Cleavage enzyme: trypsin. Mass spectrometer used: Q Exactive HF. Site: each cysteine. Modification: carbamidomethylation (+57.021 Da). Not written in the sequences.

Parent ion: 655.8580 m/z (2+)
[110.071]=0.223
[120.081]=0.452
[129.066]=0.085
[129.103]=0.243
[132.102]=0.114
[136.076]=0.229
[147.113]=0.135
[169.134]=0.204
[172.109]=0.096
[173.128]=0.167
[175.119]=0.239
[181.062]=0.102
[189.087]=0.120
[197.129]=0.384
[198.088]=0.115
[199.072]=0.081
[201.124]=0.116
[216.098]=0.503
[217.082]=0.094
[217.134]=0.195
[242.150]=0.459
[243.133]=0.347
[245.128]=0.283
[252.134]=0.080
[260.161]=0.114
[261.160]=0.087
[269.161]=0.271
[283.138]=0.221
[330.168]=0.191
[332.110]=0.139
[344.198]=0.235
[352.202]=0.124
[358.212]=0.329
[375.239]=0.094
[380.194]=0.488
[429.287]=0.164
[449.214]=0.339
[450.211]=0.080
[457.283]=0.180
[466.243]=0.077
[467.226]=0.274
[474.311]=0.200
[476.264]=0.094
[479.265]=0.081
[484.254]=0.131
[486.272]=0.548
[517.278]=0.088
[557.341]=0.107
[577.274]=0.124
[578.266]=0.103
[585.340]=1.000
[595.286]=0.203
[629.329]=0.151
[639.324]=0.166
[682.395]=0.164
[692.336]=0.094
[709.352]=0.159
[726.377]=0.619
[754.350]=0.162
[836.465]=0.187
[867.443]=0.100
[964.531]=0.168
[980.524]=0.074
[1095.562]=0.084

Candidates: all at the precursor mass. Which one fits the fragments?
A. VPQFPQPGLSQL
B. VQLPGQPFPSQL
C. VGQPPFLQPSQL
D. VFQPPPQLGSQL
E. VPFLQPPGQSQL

VPFLQPPGQSQL, listed as E. Counting the matched b and y ions gives 4 for A, 3 for B, 4 for C, 3 for D and 11 for E.

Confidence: confident
Fragment annotation: immonium F (120.081) | y1 (132.102) | a2 (169.134) | b2 (197.129) | y2-H2O (242.150) | y2-NH3 (243.133) | internal PPG (252.134) | y2 (260.161) | internal PGQ (283.138) | y3-NH3 (330.168) | b3 (344.198) | internal PFL (358.212) | internal QPPG (380.194) | a4 (429.287) | b4 (457.283) | internal PPGQS (467.226) | internal PFLQ (486.272) | b5 (585.340) | internal PPGQSQ (595.286) | y6 (629.329) | b6 (682.395) | y7-NH3 (709.352) | y7 (726.377) | b8 (836.465) | b9 (964.531)